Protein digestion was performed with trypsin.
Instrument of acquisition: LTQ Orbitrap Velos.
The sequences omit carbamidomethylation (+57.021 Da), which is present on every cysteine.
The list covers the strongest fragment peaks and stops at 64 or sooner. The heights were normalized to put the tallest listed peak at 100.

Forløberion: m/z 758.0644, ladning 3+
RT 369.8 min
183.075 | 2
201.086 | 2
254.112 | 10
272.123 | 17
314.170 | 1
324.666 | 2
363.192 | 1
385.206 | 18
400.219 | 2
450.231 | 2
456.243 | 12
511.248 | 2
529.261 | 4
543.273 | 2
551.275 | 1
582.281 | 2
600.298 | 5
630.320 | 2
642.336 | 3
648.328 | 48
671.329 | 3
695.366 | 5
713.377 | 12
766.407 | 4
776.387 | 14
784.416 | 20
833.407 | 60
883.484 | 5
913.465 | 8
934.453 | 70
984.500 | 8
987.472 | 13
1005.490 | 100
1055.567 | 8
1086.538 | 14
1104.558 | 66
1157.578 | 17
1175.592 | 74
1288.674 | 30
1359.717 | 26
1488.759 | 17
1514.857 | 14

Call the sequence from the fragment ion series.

The precursor m/z of 758.0644 at charge 3+ translates to a neutral mass of 2271.171 Da.

y series, reading in from the C-terminus, initial value water plus a proton (19.018):
y 363.192: +344.174 = a gap that this step does not resolve
y 450.231: +87.039 = S
y 551.275: +101.044 = T
y 648.328: +97.053 = P
y 776.387: +128.059 = Q
y 833.407: +57.020 = G
y 934.453: +101.046 = T
y 1005.490: +71.037 = A
y 1104.558: +99.068 = V
y 1175.592: +71.034 = A
y 1288.674: +113.082 = L/I
y 1359.717: +71.043 = A
y 1488.759: +129.042 = E
Delta (MH+ - last y): 783.42 = a gap that this step does not resolve

b series, reading in from the N-terminus, initial value a proton (1.007):
b2 201.086: +200.079 = a gap that may be A + E (this step gives no order)
b3 272.123: +71.037 = A
b4 385.206: +113.083 = L/I
b5 456.243: +71.037 = A
b6 543.273: +87.030 = S
b7 671.329: +128.056 = Q
b8 784.416: +113.087 = L/I
b9 913.465: +129.049 = E
b10 984.500: +71.035 = A

These singly charged ions give only part of the sequence: [200.079]ALASQLEALAVATGQPTS[344.174]. Any L could be I.

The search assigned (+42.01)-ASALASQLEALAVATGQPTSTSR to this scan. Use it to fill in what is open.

200.079 Da is (+42.01)-AS, whose residues add up to 200.080.
344.174 Da is TSR, whose residues add up to 344.181.
The whole peptide comes to 2271.171 Da, against 2271.171 measured.

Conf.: confident, 99%
Annotation:
mz,ion
183.075,b2-H2O
201.086,b2
254.112,b3-H2O
272.123,b3
314.170,internal LEA
324.666,y6 2+
363.192,y3
385.206,b4
400.219,internal LASQ
450.231,y4
456.243,b5
543.273,b6
551.275,y5
630.320,y6-H2O
648.328,y6
671.329,b7
766.407,b8-H2O
776.387,y7
784.416,b8
833.407,y8
913.465,b9
934.453,y9
984.500,b10
987.472,y10-H2O
1005.490,y10
1086.538,y11-H2O
1104.558,y11
1157.578,y12-H2O
1175.592,y12
1288.674,y13
1359.717,y14
1488.759,y15